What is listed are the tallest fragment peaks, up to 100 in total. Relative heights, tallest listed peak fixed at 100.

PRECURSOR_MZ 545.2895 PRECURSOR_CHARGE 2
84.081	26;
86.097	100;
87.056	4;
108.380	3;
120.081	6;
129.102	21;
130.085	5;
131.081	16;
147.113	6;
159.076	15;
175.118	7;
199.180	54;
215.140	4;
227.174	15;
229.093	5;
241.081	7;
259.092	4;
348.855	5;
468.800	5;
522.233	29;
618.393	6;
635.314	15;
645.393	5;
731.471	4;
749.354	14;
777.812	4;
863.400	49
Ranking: {"LLNNLSMER": 0.99}
Mods: none
Formula: C45H80N14O15S
Mass error: -0.4 ppm
Intensity explained: 67%
Cleavages seen: 5 of 8
Taxon: Saccharomyces cerevisiae
Order not shown by the fragments: S6-E8
Assigned peaks: L/I immonium at 86.10 | N immonium at 87.06 | y1 at 175.12 | a2 at 199.18 | b2 at 227.17 | int. NN at 229.09 | y4 at 522.23 | y5 at 635.31 | y6 at 749.35 | y7 at 863.40

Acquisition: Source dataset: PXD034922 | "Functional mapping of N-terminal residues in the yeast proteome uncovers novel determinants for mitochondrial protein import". The sample analysed here came from Saccharomyces cerevisiae. Conditions of this sample: strain: BY4741; material: cells; genotype: NAT3-protein A tagged; treatment: bait Nat3p (NatB); extract: IgG affinity purification of translating ribosomes (sel-TRAP). Digestion: trypsin. MS/MS on Q Exactive, fragmentation by HCD.